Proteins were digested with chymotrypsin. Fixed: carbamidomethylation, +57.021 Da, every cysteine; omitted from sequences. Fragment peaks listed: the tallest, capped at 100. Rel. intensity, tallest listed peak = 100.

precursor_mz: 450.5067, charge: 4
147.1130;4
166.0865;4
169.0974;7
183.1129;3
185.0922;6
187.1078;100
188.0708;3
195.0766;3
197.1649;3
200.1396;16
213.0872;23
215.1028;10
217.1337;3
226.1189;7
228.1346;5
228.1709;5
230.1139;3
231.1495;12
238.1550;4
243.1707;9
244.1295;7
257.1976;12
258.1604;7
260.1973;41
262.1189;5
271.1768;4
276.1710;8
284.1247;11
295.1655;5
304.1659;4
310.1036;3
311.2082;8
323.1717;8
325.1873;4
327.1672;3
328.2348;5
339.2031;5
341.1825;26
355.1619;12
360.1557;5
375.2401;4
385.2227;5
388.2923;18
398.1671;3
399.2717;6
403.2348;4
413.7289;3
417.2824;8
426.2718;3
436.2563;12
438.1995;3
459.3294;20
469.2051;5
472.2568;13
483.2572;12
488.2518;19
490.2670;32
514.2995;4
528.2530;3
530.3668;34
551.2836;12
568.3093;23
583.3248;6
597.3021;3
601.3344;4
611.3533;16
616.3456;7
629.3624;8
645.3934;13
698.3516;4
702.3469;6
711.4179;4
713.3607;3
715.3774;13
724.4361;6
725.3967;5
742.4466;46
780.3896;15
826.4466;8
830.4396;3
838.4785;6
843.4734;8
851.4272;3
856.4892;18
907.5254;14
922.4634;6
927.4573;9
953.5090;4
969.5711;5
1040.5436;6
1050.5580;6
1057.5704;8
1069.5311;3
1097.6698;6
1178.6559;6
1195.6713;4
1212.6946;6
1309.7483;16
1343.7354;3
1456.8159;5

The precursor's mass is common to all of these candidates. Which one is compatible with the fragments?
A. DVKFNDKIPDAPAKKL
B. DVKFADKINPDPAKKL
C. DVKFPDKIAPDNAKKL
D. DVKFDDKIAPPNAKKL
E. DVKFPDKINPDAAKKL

It's E: DVKFPDKINPDAAKKL. Matches (b and y ions) = 9 for A, 8 for B, 14 for C, 7 for D and 17 for E.

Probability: 0.99
Peak identities:
- 185.09: internal-PD-CO
- 187.11: a2
- 200.14: internal-AK
- 213.09: internal-PD
- 215.10: b2
- 228.13: internal-IN
- 228.17: internal-VK
- 243.17: y2-NH3
- 244.13: internal-DK
- 257.20: internal-KK
- 260.20: y2
- 271.18: internal-AAK
- 276.17: internal-KF
- 284.12: internal-PDA
- 325.19: b3-H2O
- 328.23: internal-AKK
- 341.18: internal-PDK
- 355.16: internal-PDAA
- 360.16: internal-FPD
- 375.24: internal-VKF
- 388.29: y3
- 398.17: internal-NPDA
- 399.27: internal-AAKK
- 459.33: y4
- 483.26: internal-PDAAK
- 488.25: internal-KFPD
- 490.27: b4
- 530.37: y5
- 568.31: internal-PDKIN
- 611.35: internal-PDAAKK
- 645.39: y6
- 702.35: b6
- 724.44: y7-H2O
- 742.45: y7
- 830.44: b7
- 838.48: y8-H2O
- 856.49: y8
- 969.57: y9
- 1040.54: b9-NH3
- 1057.57: b9
- 1097.67: y10
- 1195.67: y11-NH3
- 1212.69: y11
- 1309.75: y12
- 1456.82: y13